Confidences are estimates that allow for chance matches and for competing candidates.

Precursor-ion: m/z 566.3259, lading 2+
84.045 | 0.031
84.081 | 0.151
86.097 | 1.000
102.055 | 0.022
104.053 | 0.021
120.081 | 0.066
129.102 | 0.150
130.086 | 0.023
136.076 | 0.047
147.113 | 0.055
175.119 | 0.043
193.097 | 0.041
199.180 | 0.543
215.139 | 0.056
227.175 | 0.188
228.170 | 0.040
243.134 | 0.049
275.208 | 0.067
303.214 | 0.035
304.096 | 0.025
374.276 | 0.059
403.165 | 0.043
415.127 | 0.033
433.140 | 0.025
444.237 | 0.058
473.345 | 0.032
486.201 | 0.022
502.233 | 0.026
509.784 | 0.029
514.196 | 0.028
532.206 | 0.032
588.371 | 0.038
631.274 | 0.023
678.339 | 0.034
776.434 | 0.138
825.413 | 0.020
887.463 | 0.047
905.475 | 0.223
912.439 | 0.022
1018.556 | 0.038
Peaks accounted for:
84.045: Imm-E-H2O
84.081: Imm-K-NH3
86.097: Imm-L/I
102.055: Imm-E
104.053: Imm-M
129.102: y1-H2O
130.086: y1-NH3
147.113: y1
199.180: a2
215.139: LE-CO internal
227.175: b2
228.170: VK internal
243.134: LE internal
275.208: y2
304.096: GMD internal
374.276: y3
403.165: GMDV internal
433.140: EGMD internal
444.237: y8-H2O^2
473.345: y4
509.784: y9^2
588.371: y5
776.434: y7
887.463: y8-H2O
905.475: y8
1018.556: y9
Rank 1: ILEGMDVVKK (99%)
Modifications: none | Molecular formula: C50H90N12O15S | Calculated monoisotopic mass: 1130.6369 Da | Mass error: +0.3 ppm | Intensity explained: 87% | Bonds covered: 8 of 9 | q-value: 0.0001 | Precursor neutral mass: 1130.637 Da | Residues whose order the peaks leave open: G4-M5

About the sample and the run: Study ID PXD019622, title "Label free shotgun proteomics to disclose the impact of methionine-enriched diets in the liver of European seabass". Organism: Dicentrarchus labrax. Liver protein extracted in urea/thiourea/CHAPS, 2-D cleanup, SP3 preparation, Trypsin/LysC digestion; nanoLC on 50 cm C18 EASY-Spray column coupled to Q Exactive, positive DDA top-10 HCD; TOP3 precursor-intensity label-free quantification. The sample: material: liver; time: 85 days of feeding. Proteolytic enzyme: trypsin. Measurements were performed with Q Exactive as the instrument.